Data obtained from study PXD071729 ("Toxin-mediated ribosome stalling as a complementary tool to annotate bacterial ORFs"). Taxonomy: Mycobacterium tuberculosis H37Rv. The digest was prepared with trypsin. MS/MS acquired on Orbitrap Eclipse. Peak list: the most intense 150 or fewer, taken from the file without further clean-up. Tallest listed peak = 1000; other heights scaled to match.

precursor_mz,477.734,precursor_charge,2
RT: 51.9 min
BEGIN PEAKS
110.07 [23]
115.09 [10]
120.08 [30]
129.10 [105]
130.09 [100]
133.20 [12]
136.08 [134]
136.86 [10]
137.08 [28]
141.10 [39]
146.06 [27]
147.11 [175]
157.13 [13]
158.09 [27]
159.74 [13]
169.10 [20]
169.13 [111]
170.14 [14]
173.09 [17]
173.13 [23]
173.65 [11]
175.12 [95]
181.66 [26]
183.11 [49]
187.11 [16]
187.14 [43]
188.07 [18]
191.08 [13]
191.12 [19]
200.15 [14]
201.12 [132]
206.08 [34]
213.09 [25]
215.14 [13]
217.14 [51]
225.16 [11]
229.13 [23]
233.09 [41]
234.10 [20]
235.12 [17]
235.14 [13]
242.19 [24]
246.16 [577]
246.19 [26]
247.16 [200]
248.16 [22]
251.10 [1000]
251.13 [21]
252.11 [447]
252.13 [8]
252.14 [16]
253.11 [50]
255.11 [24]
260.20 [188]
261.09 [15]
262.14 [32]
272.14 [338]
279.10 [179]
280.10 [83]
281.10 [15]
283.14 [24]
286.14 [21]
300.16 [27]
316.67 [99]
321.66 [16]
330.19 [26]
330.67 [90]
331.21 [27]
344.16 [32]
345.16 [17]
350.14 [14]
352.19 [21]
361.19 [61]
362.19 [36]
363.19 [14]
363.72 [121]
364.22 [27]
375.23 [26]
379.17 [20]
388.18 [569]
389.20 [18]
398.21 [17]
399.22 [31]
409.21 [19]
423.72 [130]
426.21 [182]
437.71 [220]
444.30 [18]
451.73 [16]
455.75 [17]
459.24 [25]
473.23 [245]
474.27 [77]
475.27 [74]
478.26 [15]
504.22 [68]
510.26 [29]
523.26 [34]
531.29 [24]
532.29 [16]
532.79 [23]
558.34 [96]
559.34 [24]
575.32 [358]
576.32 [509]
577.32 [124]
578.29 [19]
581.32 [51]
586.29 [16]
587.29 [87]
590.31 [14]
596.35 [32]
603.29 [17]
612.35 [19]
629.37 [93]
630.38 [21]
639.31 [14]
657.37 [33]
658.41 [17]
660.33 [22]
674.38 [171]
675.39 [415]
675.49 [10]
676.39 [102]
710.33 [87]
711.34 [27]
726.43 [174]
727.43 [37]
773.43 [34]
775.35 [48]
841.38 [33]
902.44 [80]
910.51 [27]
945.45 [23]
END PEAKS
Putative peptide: LMAETFDK
Conf.: probable, 90%
Modified residues: none | Elemental formula: C42H67N9O14S | Matched intensity: 7% | Cleavages seen: 7 of 7 | Source protein: Glutamate decarboxylase (gadB, I6YG46) | Taxon: Mycobacterium tuberculosis
Ion assignments: y(1) 147.11 | y(1)-H2O 129.10 | y(1)-NH3 130.09 | y(6) 710.33 | a(2) 217.14 | y(7) 841.38 | y(2) 262.14 | immonium F 120.08 | y(4) 510.26 | y(6) 13C 711.34 | y(3) 409.21 | y(5) 639.31
Probably mixed in: RDPGPHDVAIDIK [z=3] - y(2) 260.20 | b(2) 272.14 | y(3) 375.23 | b(4) 426.21 | b(5) 523.26 | y(5) 559.34 | y(6) 658.41 | b(6) 660.33 | b(7) 775.35 | b(9) 945.45